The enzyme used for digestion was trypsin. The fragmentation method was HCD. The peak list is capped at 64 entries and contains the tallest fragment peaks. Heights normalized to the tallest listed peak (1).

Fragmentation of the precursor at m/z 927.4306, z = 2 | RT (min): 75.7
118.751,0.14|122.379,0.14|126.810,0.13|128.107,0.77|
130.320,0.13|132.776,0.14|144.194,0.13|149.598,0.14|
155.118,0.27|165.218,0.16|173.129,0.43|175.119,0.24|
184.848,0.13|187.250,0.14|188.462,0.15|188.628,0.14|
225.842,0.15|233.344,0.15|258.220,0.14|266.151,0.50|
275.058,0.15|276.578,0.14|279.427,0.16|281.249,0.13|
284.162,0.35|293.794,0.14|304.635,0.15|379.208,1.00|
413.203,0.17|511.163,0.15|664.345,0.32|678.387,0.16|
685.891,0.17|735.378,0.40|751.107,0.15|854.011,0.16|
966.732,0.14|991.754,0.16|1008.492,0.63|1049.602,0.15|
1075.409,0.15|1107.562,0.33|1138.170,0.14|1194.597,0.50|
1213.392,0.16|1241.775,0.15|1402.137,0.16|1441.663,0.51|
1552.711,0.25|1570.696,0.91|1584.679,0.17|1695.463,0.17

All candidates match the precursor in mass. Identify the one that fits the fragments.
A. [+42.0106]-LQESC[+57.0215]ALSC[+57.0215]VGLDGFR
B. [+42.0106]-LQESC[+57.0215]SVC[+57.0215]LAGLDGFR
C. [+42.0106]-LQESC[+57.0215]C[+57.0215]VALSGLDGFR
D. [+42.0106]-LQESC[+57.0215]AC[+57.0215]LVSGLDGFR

Result: B, [+42.0106]-LQESC[+57.0215]SVC[+57.0215]LAGLDGFR. Matches among the b and y ions: 8 for A, 11 for B, 8 for C and 8 for D.

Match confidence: secure
Peak assignments: 128.107 [a1], 175.119 [y1], 266.151 [b2-18], 284.162 [b2], 379.208 [y3], 413.203 [b3], 664.345 [y6], 735.378 [y7], 1008.492 [y9], 1107.562 [y10], 1194.597 [y11], 1441.663 [y13], 1570.696 [y14]